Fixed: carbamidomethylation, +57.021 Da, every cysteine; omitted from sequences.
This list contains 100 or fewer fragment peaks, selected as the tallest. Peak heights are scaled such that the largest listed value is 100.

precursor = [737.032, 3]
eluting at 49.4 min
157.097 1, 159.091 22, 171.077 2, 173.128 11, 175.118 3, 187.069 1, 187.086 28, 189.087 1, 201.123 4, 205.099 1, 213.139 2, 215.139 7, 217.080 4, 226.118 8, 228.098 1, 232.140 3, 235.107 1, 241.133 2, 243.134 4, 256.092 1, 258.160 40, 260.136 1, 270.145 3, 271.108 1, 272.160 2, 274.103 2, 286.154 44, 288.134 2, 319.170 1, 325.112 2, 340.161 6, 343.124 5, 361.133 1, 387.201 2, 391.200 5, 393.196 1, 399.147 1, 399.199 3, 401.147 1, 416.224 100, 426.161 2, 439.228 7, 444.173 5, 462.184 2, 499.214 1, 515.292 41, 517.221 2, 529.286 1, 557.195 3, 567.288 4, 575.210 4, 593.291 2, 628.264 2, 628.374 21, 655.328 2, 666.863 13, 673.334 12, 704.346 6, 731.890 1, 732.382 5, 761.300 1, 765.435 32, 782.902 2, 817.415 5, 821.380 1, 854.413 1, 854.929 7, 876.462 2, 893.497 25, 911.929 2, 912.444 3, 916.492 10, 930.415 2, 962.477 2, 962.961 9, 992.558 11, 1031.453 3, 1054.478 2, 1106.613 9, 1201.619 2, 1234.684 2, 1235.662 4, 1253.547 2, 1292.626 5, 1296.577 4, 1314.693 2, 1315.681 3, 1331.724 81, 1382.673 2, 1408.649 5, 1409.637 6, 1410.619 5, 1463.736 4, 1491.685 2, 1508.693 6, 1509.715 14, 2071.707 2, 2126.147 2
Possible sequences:
1) VWTDGSTMPQNVQHIVPSGR (prob. 99%)
PTMs: none
Formula: C95H149N29O30S
Matched intensity: 67%
Bonds covered: 15 of 19
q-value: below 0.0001
Annotation: imm W at 159.091; int. ST-H2O at 171.077; y1 at 175.118; int. ST at 189.087; int. TD at 217.080; int. PQ at 226.118; y2 at 232.140; int. TDG-H2O at 256.092; a2 at 258.160; int. WT-CO at 260.136; int. TDG at 274.103; b2 at 286.154; int. WT at 288.134; y3 at 319.170; int. PQN at 340.161; int. TDGS at 361.133; b3 at 387.201; y4-NH3 at 399.199; y4 at 416.224; int. PQNV at 439.228; y5 at 515.292; int. PQNVQ at 567.288; b6-H2O at 628.264; y6 at 628.374; int. PQNVQH at 704.346; y13 2+ at 731.890; y7 at 765.435; y15-NH3 2+ at 817.415; y8-NH3 at 876.462; y8 at 893.497; y17 2+ at 911.929; y18 2+ at 962.477; y9 at 992.558; y10 at 1106.613; y11 at 1234.684; y12-NH3 at 1314.693; y12 at 1331.724

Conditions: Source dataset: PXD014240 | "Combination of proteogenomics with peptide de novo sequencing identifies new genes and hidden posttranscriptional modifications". organism=Sordaria macrospora. Sample conditions: strain: R19027 (wild type); genotype: wild type; genome: PRJNA391581; material: mycelium; time: 7 days; medium: BMM liquid medium; method: trypsin digestion, pH 8. The peptides come from proteins digested with trypsin.